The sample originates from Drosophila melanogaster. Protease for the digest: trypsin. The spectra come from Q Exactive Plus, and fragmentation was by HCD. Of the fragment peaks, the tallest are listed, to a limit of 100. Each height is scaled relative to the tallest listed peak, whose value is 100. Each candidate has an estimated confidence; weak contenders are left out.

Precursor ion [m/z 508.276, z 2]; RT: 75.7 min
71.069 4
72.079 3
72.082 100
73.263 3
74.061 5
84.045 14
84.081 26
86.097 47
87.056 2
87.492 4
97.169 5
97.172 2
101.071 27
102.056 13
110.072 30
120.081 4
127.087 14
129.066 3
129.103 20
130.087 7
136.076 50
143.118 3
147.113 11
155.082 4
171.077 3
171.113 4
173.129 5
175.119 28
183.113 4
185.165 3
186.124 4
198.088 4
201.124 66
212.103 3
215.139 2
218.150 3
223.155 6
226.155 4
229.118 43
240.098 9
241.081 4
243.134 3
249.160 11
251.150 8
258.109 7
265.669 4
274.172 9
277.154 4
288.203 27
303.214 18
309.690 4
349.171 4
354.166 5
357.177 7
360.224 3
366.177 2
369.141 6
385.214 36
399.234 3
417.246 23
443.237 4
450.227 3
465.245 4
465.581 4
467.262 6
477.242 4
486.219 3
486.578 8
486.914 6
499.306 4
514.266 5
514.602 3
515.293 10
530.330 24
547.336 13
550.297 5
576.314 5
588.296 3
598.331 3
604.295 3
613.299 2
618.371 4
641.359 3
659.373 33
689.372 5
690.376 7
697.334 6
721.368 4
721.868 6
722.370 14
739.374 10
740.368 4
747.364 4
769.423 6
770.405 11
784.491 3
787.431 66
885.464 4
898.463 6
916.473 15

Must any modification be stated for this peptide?
None to report.

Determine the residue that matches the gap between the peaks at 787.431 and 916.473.
Here the gap is 129.042, a match for glutamate (E) with its residue mass of 129.043.

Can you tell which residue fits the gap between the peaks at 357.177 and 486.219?
The difference is 129.042, which corresponds to glutamate (E), residue mass 129.043.

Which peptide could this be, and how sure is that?
VEQEIELR (0.99)

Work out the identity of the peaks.
y1 175.119, y2 288.203, y3 417.246, y4 530.330, y4++ 265.669, y5 659.373, y6 787.431, y7 916.473, b2 229.118, b3 357.177, b4 486.219, y3-H2O 399.234, y5-H2O 641.359, y6-H2O 769.423, y6-NH3 770.405, y6-H2O++ 385.214, y7-H2O 898.463, y7-NH3++ 450.227, a2 201.124, int. EI-CO 215.139, int. EQ-H2O 240.098, int. EI 243.134, int. EQ 258.109, immonium V 72.082, immonium E-H2O 84.045, immonium L/I 86.097, immonium Q 101.071, immonium E 102.056

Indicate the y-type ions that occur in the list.
y1, y2, y3, y4, y5, y6 and y7.

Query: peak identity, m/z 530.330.
m/z 530.330 is due to y4, that is, the last 4 residues (IELR), charge 1+.